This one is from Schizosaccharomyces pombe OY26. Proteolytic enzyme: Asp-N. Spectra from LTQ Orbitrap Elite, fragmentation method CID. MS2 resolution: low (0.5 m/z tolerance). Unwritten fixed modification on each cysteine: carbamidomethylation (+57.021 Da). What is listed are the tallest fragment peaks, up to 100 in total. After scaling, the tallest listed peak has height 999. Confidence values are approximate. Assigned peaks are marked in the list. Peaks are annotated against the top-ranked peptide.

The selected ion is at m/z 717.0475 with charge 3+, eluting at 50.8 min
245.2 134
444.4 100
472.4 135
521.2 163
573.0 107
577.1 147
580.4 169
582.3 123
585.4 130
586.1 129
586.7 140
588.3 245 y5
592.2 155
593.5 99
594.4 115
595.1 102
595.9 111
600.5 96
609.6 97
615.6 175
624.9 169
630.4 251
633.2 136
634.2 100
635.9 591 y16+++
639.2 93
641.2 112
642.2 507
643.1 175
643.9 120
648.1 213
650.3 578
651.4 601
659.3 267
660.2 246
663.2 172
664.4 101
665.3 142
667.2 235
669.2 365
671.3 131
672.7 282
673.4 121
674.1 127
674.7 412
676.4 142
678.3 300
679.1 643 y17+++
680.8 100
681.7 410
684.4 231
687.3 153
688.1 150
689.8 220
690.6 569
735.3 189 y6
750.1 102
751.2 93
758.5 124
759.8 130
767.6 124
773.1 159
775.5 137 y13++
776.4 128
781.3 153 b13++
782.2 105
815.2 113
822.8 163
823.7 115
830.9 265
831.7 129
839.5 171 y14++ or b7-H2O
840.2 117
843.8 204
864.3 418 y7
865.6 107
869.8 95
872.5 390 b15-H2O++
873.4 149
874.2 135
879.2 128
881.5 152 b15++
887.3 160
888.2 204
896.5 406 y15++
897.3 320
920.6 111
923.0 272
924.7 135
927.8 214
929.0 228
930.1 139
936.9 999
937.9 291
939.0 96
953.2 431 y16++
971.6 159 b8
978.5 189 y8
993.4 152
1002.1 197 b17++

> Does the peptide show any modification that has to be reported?
No.

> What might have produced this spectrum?
#1 DEINKRTNAENEFVTIKK (99%)

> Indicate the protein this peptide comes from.
Keratin, type II cytoskeletal 1 (KRT1, P04264, Homo sapiens), residues 272 to 289.

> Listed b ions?
b8, b13, b15 and b17.

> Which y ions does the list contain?
y5, y6, y7, y8, y13, y15, y16 and y17.